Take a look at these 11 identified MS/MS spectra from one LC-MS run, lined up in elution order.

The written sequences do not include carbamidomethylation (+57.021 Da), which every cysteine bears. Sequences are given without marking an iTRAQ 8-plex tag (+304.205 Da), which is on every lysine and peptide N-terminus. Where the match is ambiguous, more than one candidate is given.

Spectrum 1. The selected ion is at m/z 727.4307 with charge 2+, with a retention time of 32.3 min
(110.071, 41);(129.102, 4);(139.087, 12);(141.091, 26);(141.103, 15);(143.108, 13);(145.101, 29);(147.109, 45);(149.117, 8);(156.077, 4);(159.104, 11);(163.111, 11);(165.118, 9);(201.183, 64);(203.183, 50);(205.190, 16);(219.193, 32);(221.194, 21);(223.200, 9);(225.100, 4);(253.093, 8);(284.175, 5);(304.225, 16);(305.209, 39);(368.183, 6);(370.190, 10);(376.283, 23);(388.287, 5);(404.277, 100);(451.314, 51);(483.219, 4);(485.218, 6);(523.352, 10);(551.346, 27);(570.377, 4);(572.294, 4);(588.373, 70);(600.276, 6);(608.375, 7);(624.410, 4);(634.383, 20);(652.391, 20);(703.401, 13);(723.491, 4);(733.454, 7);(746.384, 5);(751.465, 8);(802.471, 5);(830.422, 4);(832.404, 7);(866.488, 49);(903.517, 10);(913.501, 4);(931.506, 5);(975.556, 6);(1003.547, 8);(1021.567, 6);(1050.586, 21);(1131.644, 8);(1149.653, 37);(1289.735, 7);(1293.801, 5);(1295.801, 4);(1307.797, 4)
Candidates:
1. VFTVDHK, 0.99
Monoisotopic mass: 1452.8550 Da; Residues whose order the peaks leave open: none
Fragment assignments: 451.314 is y1 +K, 588.373 is y2 +H, 703.401 is y3 +D, 802.471 is y4 +V, 903.517 is y5 +T, 1050.586 is y6 +F, 404.277 is b1 +V, 551.346 is b2 +F, 652.391 is b3 +T, 751.465 is b4 +V, 866.488 is b5 +D, 1003.547 is b6 +H, 634.383 is b3-H2O, 733.454 is b4-H2O, 376.283 is a1, 523.352 is a2, 975.556 is a6, 253.093 is internal DH, 110.071 is immonium H, 305.209 is cleaved tag

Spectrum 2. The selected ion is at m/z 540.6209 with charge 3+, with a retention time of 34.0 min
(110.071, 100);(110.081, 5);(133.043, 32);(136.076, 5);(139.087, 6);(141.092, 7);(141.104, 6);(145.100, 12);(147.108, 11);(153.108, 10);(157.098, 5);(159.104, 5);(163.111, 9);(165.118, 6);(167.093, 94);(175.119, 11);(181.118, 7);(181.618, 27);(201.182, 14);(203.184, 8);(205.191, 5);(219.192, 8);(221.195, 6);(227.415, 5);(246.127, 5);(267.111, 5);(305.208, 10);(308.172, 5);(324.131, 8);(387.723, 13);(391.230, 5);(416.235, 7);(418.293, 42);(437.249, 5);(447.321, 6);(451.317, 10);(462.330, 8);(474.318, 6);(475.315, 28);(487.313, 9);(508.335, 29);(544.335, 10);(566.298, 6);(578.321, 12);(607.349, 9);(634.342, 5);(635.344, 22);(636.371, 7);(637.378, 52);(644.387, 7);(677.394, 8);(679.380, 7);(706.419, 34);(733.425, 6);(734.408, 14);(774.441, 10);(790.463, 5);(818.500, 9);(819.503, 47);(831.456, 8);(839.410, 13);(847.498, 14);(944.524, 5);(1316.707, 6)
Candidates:
1. LPEHCIEYVR, 0.99
Monoisotopic mass: 1618.8444 Da; Source protein: NEDD8-activating enzyme E1 catalytic subunit (UBA3, A0A452ENQ2); Residues whose order the peaks leave open: P2-E3, Y8-V9
Fragment assignments: 175.119 is y1 +R, 437.249 is y3 +YV, 566.298 is y4 +E, 679.380 is y5 +I, 839.410 is y6 +C, 418.293 is b1 +L, 644.387 is b3 +PE, 391.230 is b4++ +H, 110.071 is immonium H, 133.043 is immonium C(cam), 136.076 is immonium Y

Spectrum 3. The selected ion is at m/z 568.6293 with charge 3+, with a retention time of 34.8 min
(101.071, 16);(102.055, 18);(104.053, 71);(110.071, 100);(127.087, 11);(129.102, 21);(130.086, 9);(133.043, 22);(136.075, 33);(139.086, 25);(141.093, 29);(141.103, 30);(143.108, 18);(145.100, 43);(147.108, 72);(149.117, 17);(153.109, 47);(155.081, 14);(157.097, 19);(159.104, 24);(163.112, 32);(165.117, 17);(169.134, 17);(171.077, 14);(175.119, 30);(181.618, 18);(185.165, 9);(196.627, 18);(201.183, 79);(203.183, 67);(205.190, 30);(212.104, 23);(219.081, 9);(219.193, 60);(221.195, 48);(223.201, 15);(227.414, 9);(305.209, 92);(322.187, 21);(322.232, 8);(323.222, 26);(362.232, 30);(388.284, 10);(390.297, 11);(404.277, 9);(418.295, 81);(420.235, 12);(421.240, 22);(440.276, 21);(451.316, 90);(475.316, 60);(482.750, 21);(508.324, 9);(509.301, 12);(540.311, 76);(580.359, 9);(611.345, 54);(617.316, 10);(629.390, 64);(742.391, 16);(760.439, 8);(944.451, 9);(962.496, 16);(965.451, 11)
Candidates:
1. LGPGMSDMCK, 0.99
Monoisotopic mass: 1702.8666 Da; Residues whose order the peaks leave open: P3-G4, S6-D7
Fragment assignments: 451.316 is y1 +K, 611.345 is y2 +C, 742.391 is y3 +M, 944.451 is y5 +SD, 418.295 is b1 +L, 475.316 is b2 +G, 629.390 is b4 +PG, 760.439 is b5 +M, 962.496 is b7 +SD, 390.297 is a1, 212.104 is internal GPG, 104.053 is immonium M, 133.043 is immonium C(cam), 305.209 is cleaved tag

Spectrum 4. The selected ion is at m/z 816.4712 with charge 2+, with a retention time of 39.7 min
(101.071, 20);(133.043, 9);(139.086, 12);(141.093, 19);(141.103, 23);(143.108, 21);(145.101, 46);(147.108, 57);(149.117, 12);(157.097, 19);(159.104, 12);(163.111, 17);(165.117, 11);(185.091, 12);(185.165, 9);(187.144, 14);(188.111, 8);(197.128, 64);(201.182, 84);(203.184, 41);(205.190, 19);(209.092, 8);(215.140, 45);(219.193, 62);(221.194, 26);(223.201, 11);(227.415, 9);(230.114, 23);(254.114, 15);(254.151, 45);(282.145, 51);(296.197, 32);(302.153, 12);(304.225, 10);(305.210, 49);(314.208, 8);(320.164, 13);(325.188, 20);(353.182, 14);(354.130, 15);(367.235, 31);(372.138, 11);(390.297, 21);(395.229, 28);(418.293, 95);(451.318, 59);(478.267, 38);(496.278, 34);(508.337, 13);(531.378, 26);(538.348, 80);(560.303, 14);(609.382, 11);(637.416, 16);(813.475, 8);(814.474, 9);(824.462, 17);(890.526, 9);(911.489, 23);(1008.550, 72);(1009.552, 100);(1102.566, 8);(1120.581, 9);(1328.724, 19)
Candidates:
1. IICQGFTGK, 0.90
Monoisotopic mass: 1630.9326 Da; Source protein: Succinate--CoA ligase [ADP/GDP-forming] subunit alpha, mitochondrial (SUCLG1, A0A452FEZ4); Residues whose order the peaks leave open: C3-Q4, G5-F6
Fragment assignments: 451.318 is y1 +K, 508.337 is y2 +G, 609.382 is y3 +T, 813.475 is y5 +GF, 418.293 is b1 +I, 531.378 is b2 +I, 390.297 is a1, 101.071 is immonium Q, 133.043 is immonium C(cam), 305.210 is cleaved tag

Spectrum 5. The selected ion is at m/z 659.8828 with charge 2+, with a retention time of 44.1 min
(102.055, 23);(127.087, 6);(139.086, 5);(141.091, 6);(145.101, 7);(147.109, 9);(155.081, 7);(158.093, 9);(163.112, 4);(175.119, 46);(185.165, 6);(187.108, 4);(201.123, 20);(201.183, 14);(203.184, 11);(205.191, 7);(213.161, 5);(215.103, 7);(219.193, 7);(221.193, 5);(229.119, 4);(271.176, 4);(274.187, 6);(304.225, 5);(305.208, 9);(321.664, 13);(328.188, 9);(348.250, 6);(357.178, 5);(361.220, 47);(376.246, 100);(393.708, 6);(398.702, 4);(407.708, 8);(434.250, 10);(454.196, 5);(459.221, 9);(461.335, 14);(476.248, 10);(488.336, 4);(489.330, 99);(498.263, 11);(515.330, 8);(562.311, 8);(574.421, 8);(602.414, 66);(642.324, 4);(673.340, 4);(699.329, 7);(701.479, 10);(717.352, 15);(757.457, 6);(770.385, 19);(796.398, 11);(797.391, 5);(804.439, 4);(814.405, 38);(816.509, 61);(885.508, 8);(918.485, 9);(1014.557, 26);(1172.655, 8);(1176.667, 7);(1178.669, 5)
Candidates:
1. EQIENLLR, 0.90
Monoisotopic mass: 1317.7559 Da; Residues whose order the peaks leave open: I3-E4
Fragment assignments: 175.119 is y1 +R, 515.330 is y4 +NLL, 757.457 is y6 +IE, 885.508 is y7 +Q, 434.250 is b1 +E, 562.311 is b2 +Q, 804.439 is b4 +IE, 918.485 is b5 +N, 158.093 is y1-NH3, 271.176 is y2-NH3, 102.055 is immonium E

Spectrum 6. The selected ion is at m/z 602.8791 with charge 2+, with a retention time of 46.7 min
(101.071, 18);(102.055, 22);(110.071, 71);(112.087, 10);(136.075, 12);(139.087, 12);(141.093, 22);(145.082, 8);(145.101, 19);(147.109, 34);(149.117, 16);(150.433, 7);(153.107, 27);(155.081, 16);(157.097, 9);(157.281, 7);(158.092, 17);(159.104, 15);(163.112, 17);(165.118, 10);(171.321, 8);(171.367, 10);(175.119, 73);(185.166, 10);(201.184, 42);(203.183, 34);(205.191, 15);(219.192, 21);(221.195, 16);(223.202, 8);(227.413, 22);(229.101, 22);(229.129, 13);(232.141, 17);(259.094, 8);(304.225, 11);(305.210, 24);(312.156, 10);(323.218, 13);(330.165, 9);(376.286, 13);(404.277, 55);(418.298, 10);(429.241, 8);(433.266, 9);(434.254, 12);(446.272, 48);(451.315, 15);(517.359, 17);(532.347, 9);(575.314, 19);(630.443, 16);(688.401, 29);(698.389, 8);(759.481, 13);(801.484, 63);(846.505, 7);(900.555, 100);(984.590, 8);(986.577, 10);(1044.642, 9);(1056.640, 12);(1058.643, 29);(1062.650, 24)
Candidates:
1. VLLESIAR, 0.95
Monoisotopic mass: 1203.7494 Da; Residues whose order the peaks leave open: S5-A7
Fragment assignments: 175.119 is y1 +R, 446.272 is y4 +SIA, 575.314 is y5 +E, 688.401 is y6 +L, 801.484 is y7 +L, 404.277 is b1 +V, 517.359 is b2 +L, 630.443 is b3 +L, 759.481 is b4 +E, 158.092 is y1-NH3, 229.129 is y2-NH3, 429.241 is y4-NH3, 376.286 is a1, 312.156 is internal LES-H2O, 330.165 is internal LES, 102.055 is immonium E, 112.087 is immonium R-NH3, 305.210 is cleaved tag

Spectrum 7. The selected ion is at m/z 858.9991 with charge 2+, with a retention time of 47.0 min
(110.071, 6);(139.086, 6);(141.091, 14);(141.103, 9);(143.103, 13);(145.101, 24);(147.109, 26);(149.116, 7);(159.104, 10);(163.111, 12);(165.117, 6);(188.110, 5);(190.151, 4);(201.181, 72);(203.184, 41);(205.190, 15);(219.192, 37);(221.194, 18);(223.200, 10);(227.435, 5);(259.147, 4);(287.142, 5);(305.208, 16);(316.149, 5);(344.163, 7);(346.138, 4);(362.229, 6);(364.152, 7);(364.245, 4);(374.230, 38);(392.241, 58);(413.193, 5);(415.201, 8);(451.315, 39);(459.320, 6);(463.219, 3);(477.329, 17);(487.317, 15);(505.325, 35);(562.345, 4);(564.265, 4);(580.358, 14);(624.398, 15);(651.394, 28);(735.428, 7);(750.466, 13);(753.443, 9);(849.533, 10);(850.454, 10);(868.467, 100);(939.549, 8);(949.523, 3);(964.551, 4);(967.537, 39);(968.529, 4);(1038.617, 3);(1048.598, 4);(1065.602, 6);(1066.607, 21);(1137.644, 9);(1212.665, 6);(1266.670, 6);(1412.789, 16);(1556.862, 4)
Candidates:
1. SLFTDVVAEK, 0.99
Monoisotopic mass: 1715.9919 Da; Residues whose order the peaks leave open: none
Fragment assignments: 451.315 is y1 +K, 580.358 is y2 +E, 651.394 is y3 +A, 750.466 is y4 +V, 849.533 is y5 +V, 964.551 is y6 +D, 1065.602 is y7 +T, 1212.665 is y8 +F, 392.241 is b1 +S, 505.325 is b2 +L, 753.443 is b4 +FT, 868.467 is b5 +D, 967.537 is b6 +V, 1066.607 is b7 +V, 1137.644 is b8 +A, 1266.670 is b9 +E, 562.345 is y2-H2O, 487.317 is b2-H2O, 735.428 is b4-H2O, 850.454 is b5-H2O, 949.523 is b6-H2O, 1048.598 is b7-H2O, 364.245 is a1, 477.329 is a2, 624.398 is a3, 316.149 is internal TDV, 463.219 is internal FTDV

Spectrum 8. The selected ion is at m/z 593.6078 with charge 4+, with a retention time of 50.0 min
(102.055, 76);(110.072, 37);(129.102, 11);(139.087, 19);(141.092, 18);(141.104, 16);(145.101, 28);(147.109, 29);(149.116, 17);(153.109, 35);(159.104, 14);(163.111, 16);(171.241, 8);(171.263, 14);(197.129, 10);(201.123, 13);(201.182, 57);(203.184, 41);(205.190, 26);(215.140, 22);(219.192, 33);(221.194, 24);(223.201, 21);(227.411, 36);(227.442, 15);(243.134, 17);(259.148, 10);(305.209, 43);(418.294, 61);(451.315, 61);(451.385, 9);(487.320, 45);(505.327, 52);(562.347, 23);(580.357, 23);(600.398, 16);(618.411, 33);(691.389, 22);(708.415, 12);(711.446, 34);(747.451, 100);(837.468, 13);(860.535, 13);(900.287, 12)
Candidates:
1. LSLEIEKLEQEK, 0.99
Monoisotopic mass: 2370.4138 Da; Source protein: Sushi domain-containing protein (A0A8C2RCJ6); Residues whose order the peaks leave open: E6-K7, L8-E9
Fragment assignments: 451.315 is y1 +K, 580.357 is y2 +E, 708.415 is y3 +Q, 418.294 is b1 +L, 505.327 is b2 +S, 618.411 is b3 +L, 747.451 is b4 +E, 860.535 is b5 +I, 711.446 is b7++ +EK, 562.347 is y2-H2O, 691.389 is y3-NH3, 487.320 is b2-H2O, 600.398 is b3-H2O, 201.123 is internal SL, 215.140 is internal LE-CO, 243.134 is internal LE, 102.055 is immonium E, 305.209 is cleaved tag

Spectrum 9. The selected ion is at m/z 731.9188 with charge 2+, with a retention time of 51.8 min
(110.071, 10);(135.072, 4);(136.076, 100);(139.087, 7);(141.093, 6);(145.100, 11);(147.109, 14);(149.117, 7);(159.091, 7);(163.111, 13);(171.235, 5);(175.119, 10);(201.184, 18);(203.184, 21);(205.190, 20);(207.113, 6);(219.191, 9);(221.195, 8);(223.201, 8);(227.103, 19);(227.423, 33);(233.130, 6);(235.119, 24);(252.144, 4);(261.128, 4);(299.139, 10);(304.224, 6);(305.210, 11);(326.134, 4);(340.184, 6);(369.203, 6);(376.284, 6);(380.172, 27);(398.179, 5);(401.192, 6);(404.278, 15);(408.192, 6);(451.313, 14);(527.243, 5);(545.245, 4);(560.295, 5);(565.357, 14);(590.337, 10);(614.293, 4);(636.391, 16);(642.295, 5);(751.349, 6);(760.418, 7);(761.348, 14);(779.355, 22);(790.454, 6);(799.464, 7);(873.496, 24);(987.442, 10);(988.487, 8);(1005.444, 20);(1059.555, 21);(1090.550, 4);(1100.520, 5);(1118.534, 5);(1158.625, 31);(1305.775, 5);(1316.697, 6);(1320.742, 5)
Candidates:
1. VADISLAAWGR, 0.99
Monoisotopic mass: 1461.8247 Da; Residues whose order the peaks leave open: A2-D3, A7-G10
Fragment assignments: 175.119 is y1 +R, 560.295 is y5, 760.418 is y7 +SL, 873.496 is y8 +I, 1059.555 is y10 +AD, 404.278 is b1 +V, 590.337 is b3 +AD, 790.454 is b5 +IS, 401.192 is y3-NH3, 376.284 is a1, 159.091 is immonium W, 305.210 is cleaved tag

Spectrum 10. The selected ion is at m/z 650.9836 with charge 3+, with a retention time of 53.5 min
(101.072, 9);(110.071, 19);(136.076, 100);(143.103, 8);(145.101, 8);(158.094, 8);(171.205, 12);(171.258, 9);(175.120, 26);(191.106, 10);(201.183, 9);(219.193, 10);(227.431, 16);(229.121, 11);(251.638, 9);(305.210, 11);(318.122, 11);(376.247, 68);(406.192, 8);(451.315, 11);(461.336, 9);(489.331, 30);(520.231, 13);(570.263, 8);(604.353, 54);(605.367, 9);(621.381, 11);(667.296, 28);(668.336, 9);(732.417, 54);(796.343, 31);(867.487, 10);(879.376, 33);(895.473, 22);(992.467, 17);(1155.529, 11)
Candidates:
1. ALDQYLM[+15.9949]EFNACR, 0.99
Monoisotopic mass: 1949.9282 Da; Residues whose order the peaks leave open: L6-M7, A11-C12
Fragment assignments: 175.120 is y1 +R, 406.192 is y3 +AC, 520.231 is y4 +N, 667.296 is y5 +F, 796.343 is y6 +E, 376.247 is b1 +A, 489.331 is b2 +L, 604.353 is b3 +D, 732.417 is b4 +Q, 895.473 is b5 +Y, 158.094 is y1-NH3, 318.122 is y2-NH3, 879.376 is y7-CH4SO, 1155.529 is y9-CH4SO, 461.336 is a2, 867.487 is a5, 101.072 is immonium Q, 136.076 is immonium Y, 305.210 is cleaved tag

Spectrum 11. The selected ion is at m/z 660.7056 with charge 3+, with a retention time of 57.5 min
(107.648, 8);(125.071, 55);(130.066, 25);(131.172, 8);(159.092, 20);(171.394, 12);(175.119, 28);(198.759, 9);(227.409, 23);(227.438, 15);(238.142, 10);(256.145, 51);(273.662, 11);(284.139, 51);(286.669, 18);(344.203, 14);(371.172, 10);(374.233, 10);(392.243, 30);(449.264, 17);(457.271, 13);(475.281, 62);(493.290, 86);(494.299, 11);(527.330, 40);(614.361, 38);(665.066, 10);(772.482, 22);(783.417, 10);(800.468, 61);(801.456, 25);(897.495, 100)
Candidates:
1. STPPLPWPWSPAALR, 0.99
Monoisotopic mass: 1979.0936 Da; Residues whose order the peaks leave open: P3-W7, P8-W9, P11-L14
Fragment assignments: 175.119 is y1 +R, 527.330 is y5, 614.361 is y6 +S, 897.495 is y8 +PW, 392.243 is b1 +S, 493.290 is b2 +T, 783.417 is y7-NH3, 475.281 is b2-H2O, 256.145 is internal PW-CO, 284.139 is internal PW, 371.172 is internal PWS, 159.092 is immonium W

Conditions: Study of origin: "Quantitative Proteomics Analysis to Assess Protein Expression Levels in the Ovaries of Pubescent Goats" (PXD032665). The sample was sourced from Capra hircus. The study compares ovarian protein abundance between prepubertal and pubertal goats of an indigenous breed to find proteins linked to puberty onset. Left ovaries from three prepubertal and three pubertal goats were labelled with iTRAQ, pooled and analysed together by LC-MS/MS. Recorded for this sample: strain: Anhui white goat; material: ovary; itraq mix: prepubertal and pubertal ovaries. Protein cleavage by trypsin. The spectra were recorded on Q Exactive HF.